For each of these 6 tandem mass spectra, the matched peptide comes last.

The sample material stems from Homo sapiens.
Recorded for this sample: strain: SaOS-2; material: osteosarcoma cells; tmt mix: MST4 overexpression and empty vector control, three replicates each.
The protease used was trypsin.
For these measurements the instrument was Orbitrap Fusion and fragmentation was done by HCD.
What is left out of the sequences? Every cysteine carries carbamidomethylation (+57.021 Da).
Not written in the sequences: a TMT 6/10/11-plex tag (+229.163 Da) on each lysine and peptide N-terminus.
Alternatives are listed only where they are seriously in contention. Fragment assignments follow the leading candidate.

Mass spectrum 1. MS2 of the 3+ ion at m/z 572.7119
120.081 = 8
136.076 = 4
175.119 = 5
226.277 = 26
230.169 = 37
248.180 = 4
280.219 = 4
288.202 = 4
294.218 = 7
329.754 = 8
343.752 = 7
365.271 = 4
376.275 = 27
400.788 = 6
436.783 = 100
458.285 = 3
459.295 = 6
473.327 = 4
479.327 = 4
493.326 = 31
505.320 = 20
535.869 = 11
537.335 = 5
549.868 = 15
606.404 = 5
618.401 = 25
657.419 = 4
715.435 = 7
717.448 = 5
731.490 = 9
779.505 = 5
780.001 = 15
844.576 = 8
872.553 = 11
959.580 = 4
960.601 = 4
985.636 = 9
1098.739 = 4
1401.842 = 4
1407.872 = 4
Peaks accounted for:
376.275	y1 +K
505.320	y2 +E
618.401	y3 +L
731.490	y4 +I
844.576	y5 +L
959.580	y6 +D
294.218	b1++ +K
343.752	b2++ +V
872.553	b4 +AD
436.783	b4++
985.636	b5 +L
493.326	b5++
1098.739	b6 +I
549.868	b6++
606.404	b7++ +L
230.169	tag ion
Top hit: KVADLILEK
P(correct): 0.99
Modified residues: only the fixed ones
Intensity explained: 67%
From protein: Syndetin (VPS50, Q96JG6)
Observed mass: 1715.114 Da

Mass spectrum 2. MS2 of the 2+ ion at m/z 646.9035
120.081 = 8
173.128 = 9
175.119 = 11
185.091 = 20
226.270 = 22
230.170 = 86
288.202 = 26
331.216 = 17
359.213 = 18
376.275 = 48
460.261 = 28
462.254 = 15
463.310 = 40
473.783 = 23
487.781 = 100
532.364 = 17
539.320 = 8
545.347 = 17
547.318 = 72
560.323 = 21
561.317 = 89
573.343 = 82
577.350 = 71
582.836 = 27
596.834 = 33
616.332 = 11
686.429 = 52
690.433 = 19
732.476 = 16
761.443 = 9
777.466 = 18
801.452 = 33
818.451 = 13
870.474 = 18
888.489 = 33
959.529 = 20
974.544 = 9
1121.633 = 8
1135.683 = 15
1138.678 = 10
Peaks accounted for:
376.275	y1 +K
532.364	y3 +GV
732.476	y5 +SL
331.216	b1 +T
462.254	b2 +M
561.317	b3 +V
761.443	b5 +SL
818.451	b6 +G
230.170	tag ion
Top hit: TMVSLGVK
P(correct): 0.99
Modified residues: only the fixed ones
Intensity explained: 26%
From protein: General transcription factor IIH subunit 1 (GTF2H1, P32780)
Observed mass: 1291.792 Da

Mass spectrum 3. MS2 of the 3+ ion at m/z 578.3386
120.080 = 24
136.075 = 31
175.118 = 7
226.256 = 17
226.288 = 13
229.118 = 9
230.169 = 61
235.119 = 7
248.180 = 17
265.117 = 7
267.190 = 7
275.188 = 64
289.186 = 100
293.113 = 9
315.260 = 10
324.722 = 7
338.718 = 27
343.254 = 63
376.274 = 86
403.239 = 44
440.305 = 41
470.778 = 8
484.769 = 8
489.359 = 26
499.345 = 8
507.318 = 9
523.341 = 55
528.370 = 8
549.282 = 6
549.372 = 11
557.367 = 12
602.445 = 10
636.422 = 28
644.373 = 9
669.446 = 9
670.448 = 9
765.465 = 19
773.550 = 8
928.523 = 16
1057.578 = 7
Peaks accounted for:
376.274	y1 +K
523.341	y2 +F
636.422	y3 +L
765.465	y4 +E
928.523	y5 +Y
1057.578	y6 +E
343.254	b1 +L
440.305	b2 +P
289.186	b3++ +H
338.718	b4++ +V
403.239	b5++ +E
484.769	b6++ +Y
549.282	b7++ +E
315.260	a1
549.372	a3
229.118	internal VE
235.119	internal PH
265.117	internal EY-CO
293.113	internal EY
120.080	Imm-F
136.075	Imm-Y
230.169	tag ion
Top hit: LPHVEYELFK
P(correct): 0.99
Modified residues: only the fixed ones
Intensity explained: 73%
From protein: Protein APCDD1-like (APCDD1L, Q8NCL9)
Observed mass: 1731.994 Da

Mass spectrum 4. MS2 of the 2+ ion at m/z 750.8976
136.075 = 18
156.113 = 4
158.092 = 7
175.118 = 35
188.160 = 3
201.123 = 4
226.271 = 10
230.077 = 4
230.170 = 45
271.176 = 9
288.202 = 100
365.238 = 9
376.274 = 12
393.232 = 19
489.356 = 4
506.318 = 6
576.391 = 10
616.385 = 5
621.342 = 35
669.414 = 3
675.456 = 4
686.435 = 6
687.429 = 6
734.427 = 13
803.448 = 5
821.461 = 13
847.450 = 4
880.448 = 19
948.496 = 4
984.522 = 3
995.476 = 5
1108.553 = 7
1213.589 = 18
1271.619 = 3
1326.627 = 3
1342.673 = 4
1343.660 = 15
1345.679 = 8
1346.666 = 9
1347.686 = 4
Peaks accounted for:
175.118	y1 +R
288.202	y2 +I
880.448	y7
995.476	y8 +D
1108.553	y9 +L
393.232	b1 +Y
506.318	b2 +L
621.342	b3 +D
734.427	b4 +L
821.461	b5 +S
984.522	b6 +Y
1213.589	b8 +ND
158.092	y1-NH3
271.176	y2-NH3
803.448	b5-H2O
365.238	a1
201.123	internal LS
230.077	internal ND
136.075	Imm-Y
230.170	tag ion
Top hit: YLDLSYNDIR
P(correct): 0.99
Modified residues: only the fixed ones
Intensity explained: 76%
From protein: Volume-regulated anion channel subunit LRRC8C (LRRC8C, Q8TDW0)
Observed mass: 1499.781 Da

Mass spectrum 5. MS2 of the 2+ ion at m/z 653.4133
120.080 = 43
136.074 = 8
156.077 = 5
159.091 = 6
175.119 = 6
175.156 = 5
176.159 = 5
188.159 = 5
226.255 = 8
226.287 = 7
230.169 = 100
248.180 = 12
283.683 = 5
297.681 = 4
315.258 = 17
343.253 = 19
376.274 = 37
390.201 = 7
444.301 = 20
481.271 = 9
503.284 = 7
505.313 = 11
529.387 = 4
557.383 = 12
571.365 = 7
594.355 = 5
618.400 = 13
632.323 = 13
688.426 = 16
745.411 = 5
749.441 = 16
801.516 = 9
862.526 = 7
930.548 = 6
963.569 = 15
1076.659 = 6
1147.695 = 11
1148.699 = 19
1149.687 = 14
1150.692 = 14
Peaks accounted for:
376.274	y1 +K
505.313	y2 +E
618.400	y3 +L
749.441	y4 +M
862.526	y5 +I
963.569	y6 +T
343.253	b1 +L
444.301	b2 +T
557.383	b3 +I
688.426	b4 +M
801.516	b5 +L
930.548	b6 +E
315.258	a1
529.387	a3
230.169	tag ion
Top hit: LTIMLEK
P(correct): 0.99
Modified residues: only the fixed ones
Intensity explained: 56%
From protein: 3'-5' exoribonuclease 1 (ERI1, Q8IV48)
Observed mass: 1304.812 Da

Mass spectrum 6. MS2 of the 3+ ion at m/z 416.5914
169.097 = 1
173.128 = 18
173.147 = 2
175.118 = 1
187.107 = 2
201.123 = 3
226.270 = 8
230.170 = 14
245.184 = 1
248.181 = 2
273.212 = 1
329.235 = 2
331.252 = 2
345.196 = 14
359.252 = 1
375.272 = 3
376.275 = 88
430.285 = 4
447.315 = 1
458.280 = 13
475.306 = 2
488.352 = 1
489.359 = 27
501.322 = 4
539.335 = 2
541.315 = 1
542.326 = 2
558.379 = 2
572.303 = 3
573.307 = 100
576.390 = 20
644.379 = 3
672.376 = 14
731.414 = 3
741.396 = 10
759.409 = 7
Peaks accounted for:
376.275	y1 +K
489.359	y2 +I
245.184	y2++
576.390	y3 +S
345.196	b1 +D
458.280	b2 +L
573.307	b3 +D
672.376	b4 +V
759.409	b5 +S
359.252	y1-NH3
558.379	y3-H2O
741.396	b5-H2O
430.285	a2
644.379	a4
731.414	a5
169.097	internal VS-H2O
173.128	internal SI-CO
187.107	internal VS
201.123	internal SI
230.170	tag ion
Top hit: DLDVSIK
P(correct): 0.98
Modified residues: only the fixed ones
Intensity explained: 90%
From protein: AP-1 complex subunit gamma-1 (AP1G1, O43747)
Observed mass: 1246.752 Da